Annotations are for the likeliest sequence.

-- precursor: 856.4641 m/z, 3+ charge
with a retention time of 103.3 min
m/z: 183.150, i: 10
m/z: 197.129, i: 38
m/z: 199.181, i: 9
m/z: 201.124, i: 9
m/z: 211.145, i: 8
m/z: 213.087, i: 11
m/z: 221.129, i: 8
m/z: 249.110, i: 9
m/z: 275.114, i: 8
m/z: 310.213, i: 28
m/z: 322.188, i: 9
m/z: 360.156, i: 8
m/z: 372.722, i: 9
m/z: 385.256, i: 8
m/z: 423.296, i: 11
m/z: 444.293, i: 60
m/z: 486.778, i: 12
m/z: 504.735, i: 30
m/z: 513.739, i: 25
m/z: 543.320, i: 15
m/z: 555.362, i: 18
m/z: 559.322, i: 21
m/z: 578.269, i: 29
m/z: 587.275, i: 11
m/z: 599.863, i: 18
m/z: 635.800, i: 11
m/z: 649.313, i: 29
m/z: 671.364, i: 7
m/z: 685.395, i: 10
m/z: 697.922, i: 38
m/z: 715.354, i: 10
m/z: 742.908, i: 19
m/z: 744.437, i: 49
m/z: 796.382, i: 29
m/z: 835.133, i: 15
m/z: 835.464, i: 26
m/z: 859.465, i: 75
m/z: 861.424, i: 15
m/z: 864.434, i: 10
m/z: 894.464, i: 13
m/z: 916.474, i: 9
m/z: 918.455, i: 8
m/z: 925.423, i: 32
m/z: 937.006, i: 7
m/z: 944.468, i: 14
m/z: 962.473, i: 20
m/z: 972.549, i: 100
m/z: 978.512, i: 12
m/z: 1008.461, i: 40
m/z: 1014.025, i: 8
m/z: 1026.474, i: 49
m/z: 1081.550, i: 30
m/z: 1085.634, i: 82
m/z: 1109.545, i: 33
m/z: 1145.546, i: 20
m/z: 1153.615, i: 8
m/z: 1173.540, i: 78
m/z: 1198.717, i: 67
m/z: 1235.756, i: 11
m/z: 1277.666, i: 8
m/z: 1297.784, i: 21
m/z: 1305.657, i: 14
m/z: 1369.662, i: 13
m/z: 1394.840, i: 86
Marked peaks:
197.13  int PV
310.21  int PVL
372.72  y6 2+
423.30  int PVLL
444.29  y4
486.78  y8 2+
504.74  b8-H2O 2+
513.74  b8 2+
543.32  y9 2+
559.32  y5
578.27  b9-H2O 2+
587.28  b9 2+
599.86  y10 2+
635.80  b10 2+
649.31  b5
697.92  y12 2+
744.44  y6
796.38  b6
835.13  precursor-CH4SO 3+
835.46  precursor-CH4SO 3+ isotope
859.47  y7
861.42  b7-CH4SO
925.42  b7
962.47  b8-CH4SO
972.55  y8
1008.46  b8-H2O
1026.47  b8
1085.63  y9
1109.55  b9-CH4SO
1145.55  a9
1173.54  b9
1198.72  y10
1297.78  y11
1305.66  b11-CH4SO
1369.66  b11
1394.84  y12
Shortlist: {"RM(+15.99)PTFFETFPVLLLDK(+57.02)DGIVR": 0.85, "RMP(+15.99)TFFETFPVLLLDK(+57.02)DGIVR": 0.05}
The site of the modification is ambiguous.
Mods: oxidation on M2 and carbamidomethylation on K16
Chemical formula: C119H187N29O32S
Calculated mass: 2566.3618 Da
Precursor mass error: +3.4 ppm
Cleavages seen: 13 of 20
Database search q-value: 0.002
Species: Chlamydomonas reinhardtii
Precursor neutral mass: 2566.370 Da
Residues the ladder does not order: R1-F5, G18-R21

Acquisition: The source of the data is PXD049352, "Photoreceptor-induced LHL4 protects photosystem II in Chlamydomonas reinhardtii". The sample material stems from Chlamydomonas reinhardtii. Protein cleavage by trypsin. The peptides were measured on Orbitrap Exploris 480.